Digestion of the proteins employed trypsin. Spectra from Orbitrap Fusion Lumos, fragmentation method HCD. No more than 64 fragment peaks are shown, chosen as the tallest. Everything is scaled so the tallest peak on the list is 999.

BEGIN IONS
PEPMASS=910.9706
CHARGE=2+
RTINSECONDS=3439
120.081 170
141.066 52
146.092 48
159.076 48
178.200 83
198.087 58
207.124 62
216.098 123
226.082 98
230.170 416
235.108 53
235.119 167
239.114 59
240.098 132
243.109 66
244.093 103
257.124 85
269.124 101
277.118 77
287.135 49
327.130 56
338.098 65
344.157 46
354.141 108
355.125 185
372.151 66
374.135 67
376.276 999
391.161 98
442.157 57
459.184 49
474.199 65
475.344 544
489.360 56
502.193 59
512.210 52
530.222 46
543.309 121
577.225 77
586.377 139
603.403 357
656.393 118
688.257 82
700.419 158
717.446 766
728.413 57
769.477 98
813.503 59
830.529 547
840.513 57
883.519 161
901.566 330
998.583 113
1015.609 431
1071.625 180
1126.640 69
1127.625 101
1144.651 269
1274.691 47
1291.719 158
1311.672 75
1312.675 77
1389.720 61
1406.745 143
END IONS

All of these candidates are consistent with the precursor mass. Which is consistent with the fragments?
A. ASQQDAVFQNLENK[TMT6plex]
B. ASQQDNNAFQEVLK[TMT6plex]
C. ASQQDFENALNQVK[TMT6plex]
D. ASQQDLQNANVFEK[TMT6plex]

Candidate C: ASQQDFENALNQVK[TMT6plex].

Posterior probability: 0.99
Peak identities:
mz,ion
120.081,imm(F)
141.066,b2-H2O
159.076,b2
198.087,int. SQ-H2O
216.098,int. SQ
230.170,cleaved tag
243.109,int. NQ
244.093,int. QD
257.124,int. QQ
269.124,b3-H2O
277.118,int. FE
287.135,b3
344.157,int. SQQ
372.151,int. QQD
376.276,y1
391.161,int. QDF
459.184,int. SQQD
475.344,y2
512.210,b5-H2O
530.222,b5
586.377,y3-NH3
603.403,y3
700.419,y4-NH3
717.446,y4
813.503,y5-NH3
830.529,y5
901.566,y6
998.583,y7-NH3
1015.609,y7
1126.640,y8-H2O
1127.625,y8-NH3
1144.651,y8
1274.691,y9-NH3
1291.719,y9
1389.720,y10-NH3
1406.745,y10